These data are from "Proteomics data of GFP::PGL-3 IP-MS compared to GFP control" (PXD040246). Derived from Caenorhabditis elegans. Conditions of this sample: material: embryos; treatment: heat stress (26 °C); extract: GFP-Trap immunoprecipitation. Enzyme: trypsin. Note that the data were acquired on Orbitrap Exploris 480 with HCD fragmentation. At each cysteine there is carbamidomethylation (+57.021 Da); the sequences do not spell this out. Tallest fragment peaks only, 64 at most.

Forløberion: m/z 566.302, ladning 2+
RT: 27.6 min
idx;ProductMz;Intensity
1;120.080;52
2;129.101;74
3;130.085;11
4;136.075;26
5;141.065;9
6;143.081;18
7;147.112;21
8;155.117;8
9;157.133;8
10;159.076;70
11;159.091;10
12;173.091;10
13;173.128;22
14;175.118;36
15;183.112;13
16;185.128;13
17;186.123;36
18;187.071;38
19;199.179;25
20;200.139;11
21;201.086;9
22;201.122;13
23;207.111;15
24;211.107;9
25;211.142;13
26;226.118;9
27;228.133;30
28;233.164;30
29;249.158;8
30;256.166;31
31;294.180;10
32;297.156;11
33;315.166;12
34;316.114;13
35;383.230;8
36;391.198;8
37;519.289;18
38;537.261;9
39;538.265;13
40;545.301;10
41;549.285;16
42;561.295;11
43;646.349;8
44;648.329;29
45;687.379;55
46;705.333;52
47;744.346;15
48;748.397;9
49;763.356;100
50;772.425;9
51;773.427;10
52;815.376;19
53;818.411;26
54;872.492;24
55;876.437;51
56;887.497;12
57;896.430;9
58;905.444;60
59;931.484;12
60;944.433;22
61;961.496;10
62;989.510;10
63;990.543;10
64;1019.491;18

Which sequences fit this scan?
AALIDSSEVAR (secure)

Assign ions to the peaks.
y1 175.118
y5 561.295
y6 648.329
y7 763.356
y8 876.437
y9 989.510
b2 143.081
b3 256.166

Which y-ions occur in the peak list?
y1, y5, y6, y7, y8 and y9.

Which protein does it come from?
FERM domain-containing protein (tln-1, G5EGK1), residues 1474 to 1484.

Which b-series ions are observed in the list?
b2 and b3.